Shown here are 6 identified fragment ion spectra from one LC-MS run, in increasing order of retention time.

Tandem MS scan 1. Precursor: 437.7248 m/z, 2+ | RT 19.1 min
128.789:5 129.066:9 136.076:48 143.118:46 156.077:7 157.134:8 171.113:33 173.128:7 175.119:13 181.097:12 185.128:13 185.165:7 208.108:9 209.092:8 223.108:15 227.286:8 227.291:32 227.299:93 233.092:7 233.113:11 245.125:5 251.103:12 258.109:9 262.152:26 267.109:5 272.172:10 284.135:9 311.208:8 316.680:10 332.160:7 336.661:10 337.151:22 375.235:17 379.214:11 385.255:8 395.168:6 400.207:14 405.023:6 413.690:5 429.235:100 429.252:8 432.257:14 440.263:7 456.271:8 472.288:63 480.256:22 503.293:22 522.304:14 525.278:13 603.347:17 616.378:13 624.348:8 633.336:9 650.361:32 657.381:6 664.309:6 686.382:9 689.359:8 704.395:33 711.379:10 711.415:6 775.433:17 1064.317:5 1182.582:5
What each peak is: y1 (156.08), y2 (284.14), y4 (525.28), y5 (624.35), y6 (711.38), b2 (251.10), y2-NH3 (267.11), y3-NH3 (395.17), b2-H2O (233.09), b3-H2O (332.16), a2 (223.11), immonium Y (136.08)
Rank 1: YSVLQQH - 0.85
Modified residues: none; Calculated mass: 873.4345 Da; Protein: Sortilin (SORT1, Q99523); Location: 792-798; Observed mass: 873.435 Da

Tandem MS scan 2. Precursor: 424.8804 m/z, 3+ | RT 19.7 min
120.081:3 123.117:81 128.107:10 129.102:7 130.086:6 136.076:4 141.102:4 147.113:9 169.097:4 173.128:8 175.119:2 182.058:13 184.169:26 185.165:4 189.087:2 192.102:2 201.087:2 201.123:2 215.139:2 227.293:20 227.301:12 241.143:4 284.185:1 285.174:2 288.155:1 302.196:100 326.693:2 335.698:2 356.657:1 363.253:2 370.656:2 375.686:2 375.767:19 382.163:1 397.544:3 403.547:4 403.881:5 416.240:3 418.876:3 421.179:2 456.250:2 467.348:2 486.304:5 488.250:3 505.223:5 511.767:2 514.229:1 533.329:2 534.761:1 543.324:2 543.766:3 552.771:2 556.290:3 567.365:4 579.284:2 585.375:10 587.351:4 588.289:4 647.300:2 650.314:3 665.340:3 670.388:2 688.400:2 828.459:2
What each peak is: y1 (147.11), y5 (533.33), y6 (670.39), y6++ (335.70), y8 (828.46), y9++ (488.25), y10++ (552.77), y11++ (588.29), b2 (169.10), b7++ (370.66), b8++ (421.18), b10++ (514.23), y1-H2O (129.10), y1-NH3 (130.09), y6-H2O++ (326.69), y9-CH4SO++ (456.25), y10-H2O++ (543.77), y11-CH4SO++ (556.29), y11-H2O++ (579.28), b10-H2O++ (505.22), a2 (141.10), p-CH4SO+++ (403.55), p-H2O+++ (418.88), p-CH4SO+++ isotope (403.88)
Rank 1: PAEM[+15.9949]GTHTVSVK - 0.90
Modified residues: oxidation on M4; Calculated mass: 1271.6180 Da; Protein: Filamin-A (FLNA, P21333); Location: 2204-2215; Observed mass: 1271.619 Da

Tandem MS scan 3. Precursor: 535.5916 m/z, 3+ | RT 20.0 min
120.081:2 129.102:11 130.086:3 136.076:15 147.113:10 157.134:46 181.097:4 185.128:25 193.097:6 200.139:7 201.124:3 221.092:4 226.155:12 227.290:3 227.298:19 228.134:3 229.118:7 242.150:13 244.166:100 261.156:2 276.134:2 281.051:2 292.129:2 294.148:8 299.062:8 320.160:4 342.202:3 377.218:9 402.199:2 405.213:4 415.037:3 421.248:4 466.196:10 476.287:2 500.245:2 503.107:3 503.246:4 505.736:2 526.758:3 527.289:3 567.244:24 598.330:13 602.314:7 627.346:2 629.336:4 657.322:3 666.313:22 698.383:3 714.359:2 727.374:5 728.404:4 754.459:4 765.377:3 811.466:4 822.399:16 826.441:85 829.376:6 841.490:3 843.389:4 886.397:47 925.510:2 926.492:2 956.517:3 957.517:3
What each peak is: y1 (147.11), y2 (294.15), y4 (466.20), y5 (567.24), y6 (666.31), y7 (829.38), y8 (886.40), y9++ (500.25), y1-H2O (129.10), y1-NH3 (130.09), y4-CH4SO (402.20), y5-CH4SO (503.25), y6-CH4SO (602.31), y7-CH4SO (765.38), y8-CH4SO (822.40), y10-H2O++ (526.76), int(ALG) (242.15), int(GYV) (320.16), int(ALGY) (405.21), immonium F (120.08), immonium Y (136.08)
Rank 1: C[+57.0215]FPKALGYVTGDM[+15.9949]K isolated at M+2 - 0.90
Modified residues: carbamidomethylation on C1 and oxidation on M13; Calculated mass: 1601.7582 Da; Protein: Urea transporter 1 (SLC14A1, Q13336); Location: 30-43; Observed mass: 1603.753 Da (M+2 peak)

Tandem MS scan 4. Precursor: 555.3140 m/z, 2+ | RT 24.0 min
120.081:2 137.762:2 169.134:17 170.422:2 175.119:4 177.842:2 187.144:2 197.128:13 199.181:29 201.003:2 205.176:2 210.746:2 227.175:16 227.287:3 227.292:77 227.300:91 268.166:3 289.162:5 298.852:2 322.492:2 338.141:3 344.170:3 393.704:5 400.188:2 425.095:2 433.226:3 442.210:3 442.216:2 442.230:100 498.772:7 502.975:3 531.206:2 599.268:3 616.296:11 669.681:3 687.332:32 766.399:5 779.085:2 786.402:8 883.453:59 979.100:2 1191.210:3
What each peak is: y1 (175.12), y2 (289.16), y4 (616.30), y5 (687.33), y5++ (344.17), y6 (786.40), y6++ (393.70), y7 (883.45), y7++ (442.23), y8++ (498.77), b2 (227.18), y4-NH3 (599.27), a2 (199.18), int(PV-CO) (169.13), int(PV) (197.13), int(PVA) (268.17)
Rank 1: ILPVAW[+3.9949]HNR - 0.90
Modified residues: oxidation to kynurenine on W6; Calculated mass: 1108.6142 Da; Protein: Lactadherin (MFGE8, Q08431); Location: 369-377; Observed mass: 1108.613 Da

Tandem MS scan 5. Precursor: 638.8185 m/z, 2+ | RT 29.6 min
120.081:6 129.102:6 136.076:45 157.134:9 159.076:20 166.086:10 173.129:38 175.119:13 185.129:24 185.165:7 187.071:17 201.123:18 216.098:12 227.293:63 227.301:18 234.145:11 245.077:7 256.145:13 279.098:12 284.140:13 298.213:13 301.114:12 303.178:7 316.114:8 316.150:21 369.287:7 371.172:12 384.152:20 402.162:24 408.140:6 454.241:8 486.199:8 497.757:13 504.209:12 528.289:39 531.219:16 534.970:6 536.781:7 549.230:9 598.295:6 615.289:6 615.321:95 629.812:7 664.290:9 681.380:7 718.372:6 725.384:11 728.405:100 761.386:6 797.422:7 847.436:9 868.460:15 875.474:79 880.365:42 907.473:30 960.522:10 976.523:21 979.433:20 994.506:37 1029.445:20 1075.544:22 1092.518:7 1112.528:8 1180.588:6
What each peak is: y1 (175.12), y2 (303.18), y4 (528.29), y5 (615.32), y6 (728.41), y7 (875.47), y8 (976.52), b2 (187.07), b3 (301.11), b4 (402.16), b5 (549.23), y5-NH3 (598.30), y9-H2O++ (536.78), b4-H2O (384.15), b5-H2O (531.22), a2 (159.08), p-H2O++ (629.81), int(IS-CO) (173.13), int(IS) (201.12), int(NT) (216.10), immonium F (120.08)
Rank 1: N[+0.9840]ANTFISPQQR - 0.99
Modified residues: deamidation on N1; Calculated mass: 1275.6208 Da; Protein: Matrix Gla protein (MGP, P08493); Location: 39-49; Observed mass: 1275.622 Da

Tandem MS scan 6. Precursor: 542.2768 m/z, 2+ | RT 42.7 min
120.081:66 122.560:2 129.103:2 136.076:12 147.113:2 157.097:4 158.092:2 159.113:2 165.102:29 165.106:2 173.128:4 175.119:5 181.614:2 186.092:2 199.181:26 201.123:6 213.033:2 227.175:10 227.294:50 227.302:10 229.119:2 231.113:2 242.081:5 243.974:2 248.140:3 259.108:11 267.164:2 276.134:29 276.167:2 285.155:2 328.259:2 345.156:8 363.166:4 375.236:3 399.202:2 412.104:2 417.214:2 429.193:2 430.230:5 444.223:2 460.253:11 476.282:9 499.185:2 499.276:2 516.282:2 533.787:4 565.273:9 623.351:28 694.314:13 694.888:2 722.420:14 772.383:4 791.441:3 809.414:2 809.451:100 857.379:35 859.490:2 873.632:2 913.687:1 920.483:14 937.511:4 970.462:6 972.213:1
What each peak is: y1 (175.12), y4 (565.27), y5 (694.31), y6 (857.38), y6++ (429.19), y7 (970.46), b2 (227.18), y1-NH3 (158.09), a2 (199.18), immonium Y (136.08)
Rank 1: LLYEEW[+3.9949]AR - 0.85
Modified residues: oxidation to kynurenine on W6; Calculated mass: 1082.5397 Da; Protein: Anoctamin-1 (ANO1, Q5XXA6); Location: 300-307; Observed mass: 1082.539 Da

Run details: Taxon: Homo sapiens. For digestion, trypsin was used. Run on Orbitrap Exploris 480, fragmented with HCD.